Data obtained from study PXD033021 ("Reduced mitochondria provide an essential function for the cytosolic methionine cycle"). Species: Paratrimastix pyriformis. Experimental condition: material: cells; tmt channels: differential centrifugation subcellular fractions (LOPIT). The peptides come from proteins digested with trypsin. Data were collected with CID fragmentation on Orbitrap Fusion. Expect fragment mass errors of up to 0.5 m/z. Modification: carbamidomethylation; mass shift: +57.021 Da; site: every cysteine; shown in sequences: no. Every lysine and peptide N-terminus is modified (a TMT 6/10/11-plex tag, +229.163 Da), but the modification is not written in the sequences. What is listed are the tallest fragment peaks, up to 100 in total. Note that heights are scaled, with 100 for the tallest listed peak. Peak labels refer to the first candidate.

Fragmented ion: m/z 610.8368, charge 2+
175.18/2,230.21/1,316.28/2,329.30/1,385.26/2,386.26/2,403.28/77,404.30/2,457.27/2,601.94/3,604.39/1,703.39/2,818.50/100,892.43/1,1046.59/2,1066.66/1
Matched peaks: 175.18 is y_1; 403.28 is y_3; 892.43 is y_7; 329.30 is b_1; 604.39 is b_3; 703.39 is b_4; 818.50 is b_5; 1046.59 is b_7; 385.26 is y_3-H2O; 601.94 is p-H2O²⁺; 404.30 is y_3+i
Sequences that fit: {"VQFVDPMR": 0.99}
Formula: C52[13C]4H90N13[15N]O14S | Theoretical neutral mass: 1219.6586 Da | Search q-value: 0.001 | Source protein: Nucleolar protein 16 (PAPYR_10431, A0ABQ8U613) | Precursor neutral mass: 1219.659 Da | Order taken from the database: Q2-F3, P6-M7